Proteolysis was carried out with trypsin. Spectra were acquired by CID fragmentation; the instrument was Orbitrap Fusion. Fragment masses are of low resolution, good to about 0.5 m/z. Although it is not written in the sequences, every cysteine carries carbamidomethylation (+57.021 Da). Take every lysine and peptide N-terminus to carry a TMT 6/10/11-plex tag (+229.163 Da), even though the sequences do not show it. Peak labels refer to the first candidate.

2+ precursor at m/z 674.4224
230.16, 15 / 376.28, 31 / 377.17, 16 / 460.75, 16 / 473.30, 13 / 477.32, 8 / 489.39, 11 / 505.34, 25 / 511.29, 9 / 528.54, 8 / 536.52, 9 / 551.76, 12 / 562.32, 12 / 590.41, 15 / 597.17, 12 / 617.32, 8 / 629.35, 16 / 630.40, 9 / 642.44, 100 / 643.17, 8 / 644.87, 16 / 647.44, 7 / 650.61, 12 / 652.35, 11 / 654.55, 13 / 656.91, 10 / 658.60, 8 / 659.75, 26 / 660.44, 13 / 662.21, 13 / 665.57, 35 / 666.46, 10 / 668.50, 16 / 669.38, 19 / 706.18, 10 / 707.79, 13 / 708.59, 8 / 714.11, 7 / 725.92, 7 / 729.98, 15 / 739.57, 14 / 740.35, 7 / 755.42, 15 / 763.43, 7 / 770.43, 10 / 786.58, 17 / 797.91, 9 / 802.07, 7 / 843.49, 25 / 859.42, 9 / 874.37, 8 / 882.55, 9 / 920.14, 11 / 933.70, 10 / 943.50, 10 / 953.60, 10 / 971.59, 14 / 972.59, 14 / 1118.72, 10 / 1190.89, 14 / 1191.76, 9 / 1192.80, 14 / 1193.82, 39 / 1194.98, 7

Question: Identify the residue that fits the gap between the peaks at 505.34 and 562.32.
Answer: The match is glycine (G): gap 56.98, residue mass 57.02.

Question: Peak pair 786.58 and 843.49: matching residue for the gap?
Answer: It works out to 56.91, which fits glycine (G) (residue mass 57.02).

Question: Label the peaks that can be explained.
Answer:
m/z 376.28: y1 +K
m/z 489.39: y2 +L
m/z 590.41: y3 +T
m/z 786.58: y5 +PV
m/z 843.49: y6 +G
m/z 971.59: y7 +Q
m/z 505.34: b2 +FQ
m/z 562.32: b3 +G
m/z 859.42: b6 +PVT
m/z 953.60: y7-H2O
m/z 642.44: b4-NH3
m/z 477.32: a2
m/z 665.57: precursor-H2O++

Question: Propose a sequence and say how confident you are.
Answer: FQGPVTLK
Est. probability: 0.99

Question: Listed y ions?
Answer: y1, y2, y3, y5, y6 and y7.